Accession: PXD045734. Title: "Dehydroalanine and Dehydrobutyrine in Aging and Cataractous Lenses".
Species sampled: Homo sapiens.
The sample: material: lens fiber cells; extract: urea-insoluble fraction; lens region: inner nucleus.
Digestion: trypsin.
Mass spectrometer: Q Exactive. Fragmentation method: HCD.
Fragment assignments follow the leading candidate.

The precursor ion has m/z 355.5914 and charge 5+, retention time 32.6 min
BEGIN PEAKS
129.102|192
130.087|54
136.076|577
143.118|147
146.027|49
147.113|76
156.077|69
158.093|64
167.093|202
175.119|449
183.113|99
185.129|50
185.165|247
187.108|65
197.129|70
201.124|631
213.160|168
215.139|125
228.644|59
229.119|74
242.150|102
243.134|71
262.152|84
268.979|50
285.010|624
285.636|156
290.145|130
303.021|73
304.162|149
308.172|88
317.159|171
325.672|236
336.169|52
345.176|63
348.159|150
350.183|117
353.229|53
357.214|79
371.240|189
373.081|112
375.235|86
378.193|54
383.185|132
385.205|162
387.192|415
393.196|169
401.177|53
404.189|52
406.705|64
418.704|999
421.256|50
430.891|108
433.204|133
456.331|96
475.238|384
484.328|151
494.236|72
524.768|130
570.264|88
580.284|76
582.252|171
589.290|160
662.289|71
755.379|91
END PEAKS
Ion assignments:
| m/z | ion |
|---|---|
| 175.119 | y1 |
| 304.162 | y2 |
| 433.204 | y3 |
| 570.264 | y4 |
| 285.636 | y4 2+ |
| 755.379 | y5 |
| 378.193 | y5 2+ |
| 406.705 | y6 2+ |
| 475.238 | y7 2+ |
| 317.159 | y7 3+ |
| 524.768 | y8 2+ |
| 350.183 | y8 3+ |
| 589.290 | y9 2+ |
| 393.196 | y9 3+ |
| 430.891 | y10 3+ |
| 213.160 | b2 |
| 385.205 | b4 |
| 158.093 | y1-NH3 |
| 580.284 | y9-H2O 2+ |
| 185.165 | a2 |
| 357.214 | a4 |
Proposed sequence: VLGDVIEVHGK[Carbamidomethyl]HEER (about even); VLGDVIEVH[Carbamidomethyl]GKHEER (less likely)
Localization is not certain.